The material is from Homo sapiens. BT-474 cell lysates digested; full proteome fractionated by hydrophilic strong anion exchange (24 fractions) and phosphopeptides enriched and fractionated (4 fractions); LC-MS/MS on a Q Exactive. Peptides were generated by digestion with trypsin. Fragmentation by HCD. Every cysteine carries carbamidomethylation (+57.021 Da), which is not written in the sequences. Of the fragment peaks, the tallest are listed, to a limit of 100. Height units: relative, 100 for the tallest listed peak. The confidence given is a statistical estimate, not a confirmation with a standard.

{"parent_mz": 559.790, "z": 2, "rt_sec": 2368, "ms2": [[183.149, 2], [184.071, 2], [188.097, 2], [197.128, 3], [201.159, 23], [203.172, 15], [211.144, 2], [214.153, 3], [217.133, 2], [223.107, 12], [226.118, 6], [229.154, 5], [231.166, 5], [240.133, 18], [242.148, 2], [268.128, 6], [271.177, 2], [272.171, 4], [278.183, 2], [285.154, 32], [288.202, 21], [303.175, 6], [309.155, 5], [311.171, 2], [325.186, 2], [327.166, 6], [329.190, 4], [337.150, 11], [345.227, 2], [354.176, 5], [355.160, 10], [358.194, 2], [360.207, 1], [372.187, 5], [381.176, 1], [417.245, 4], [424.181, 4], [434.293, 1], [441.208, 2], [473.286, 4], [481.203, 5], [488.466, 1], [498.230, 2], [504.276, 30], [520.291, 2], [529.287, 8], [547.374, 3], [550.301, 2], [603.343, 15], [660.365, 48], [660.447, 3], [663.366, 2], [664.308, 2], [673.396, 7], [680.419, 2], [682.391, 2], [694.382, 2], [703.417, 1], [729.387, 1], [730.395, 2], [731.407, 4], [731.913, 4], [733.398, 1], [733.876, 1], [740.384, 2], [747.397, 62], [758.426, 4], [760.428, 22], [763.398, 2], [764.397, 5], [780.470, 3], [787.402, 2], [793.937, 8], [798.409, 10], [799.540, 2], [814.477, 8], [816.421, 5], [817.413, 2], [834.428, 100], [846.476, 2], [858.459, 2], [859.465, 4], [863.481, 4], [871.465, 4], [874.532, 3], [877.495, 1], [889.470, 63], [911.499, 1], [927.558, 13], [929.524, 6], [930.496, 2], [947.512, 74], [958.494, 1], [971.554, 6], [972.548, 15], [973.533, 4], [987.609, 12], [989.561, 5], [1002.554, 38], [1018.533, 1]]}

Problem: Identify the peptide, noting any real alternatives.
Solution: [+43.0058]-QLSSGVSEIR
Match probability: 99%

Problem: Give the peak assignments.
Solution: b2-NH3 (268.128), y2-NH3 (271.177), b2 (285.154), y2 (288.202), b3-H2O (354.176), b3-NH3 (355.160), b3 (372.187), y3 (417.245), b4-H2O (441.208), b5-H2O (498.230), y4 (504.276), y5 (603.343), y6 (660.365), y7-H2O (729.387), y7 (747.397), y8-H2O (816.421), y8 (834.428), y9 (947.512)

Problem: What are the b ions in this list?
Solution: b2 and b3.

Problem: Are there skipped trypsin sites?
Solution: No site was missed.

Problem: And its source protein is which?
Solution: Heat shock protein beta-1 (HSPB1, P04792), residues 80 to 89.